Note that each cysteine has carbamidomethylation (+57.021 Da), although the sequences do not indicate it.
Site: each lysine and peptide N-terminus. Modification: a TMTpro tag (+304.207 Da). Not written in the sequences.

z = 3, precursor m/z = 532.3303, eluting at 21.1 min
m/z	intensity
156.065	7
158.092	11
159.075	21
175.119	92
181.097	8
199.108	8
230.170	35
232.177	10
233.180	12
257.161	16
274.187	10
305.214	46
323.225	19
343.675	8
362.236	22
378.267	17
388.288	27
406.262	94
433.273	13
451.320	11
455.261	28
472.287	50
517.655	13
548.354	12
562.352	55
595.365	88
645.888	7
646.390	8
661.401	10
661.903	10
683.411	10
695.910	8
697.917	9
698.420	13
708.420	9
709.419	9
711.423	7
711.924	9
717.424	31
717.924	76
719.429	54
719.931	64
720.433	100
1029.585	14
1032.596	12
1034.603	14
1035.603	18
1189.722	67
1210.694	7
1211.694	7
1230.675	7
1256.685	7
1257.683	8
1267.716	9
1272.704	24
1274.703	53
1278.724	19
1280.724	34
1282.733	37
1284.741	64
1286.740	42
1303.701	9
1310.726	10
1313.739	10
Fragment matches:
- y1-NH3, 158.092
- y1, 175.119
- y2-NH3, 257.161
- y2, 274.187
- tag ion, 305.214
- a1, 378.267
- b1, 406.262
- y4-NH3, 455.261
- y4, 472.287
- b5++, 562.352
- y8++, 595.365
- b7++, 661.401
- b7++ 13C, 661.903
- y8, 1189.722
Candidate peptides: {"TPSTKPTVR": "99%"}
Modified residues: only the fixed ones
Elemental formula: C58[13C]14H125N15[15N]4O20
Calculated mass: 1593.9699 Da
Mass error: -0.5 ppm
Matched intensity: 36%
Backbone bonds with an ion: 4 of 8
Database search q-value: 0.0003
Neutral mass: 1593.969 Da

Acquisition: Origin (species): Rattus norvegicus. Sample details: material: whole brain. The digesting enzyme was trypsin. Tandem mass spectra were obtained on Orbitrap Fusion by means of HCD fragmentation.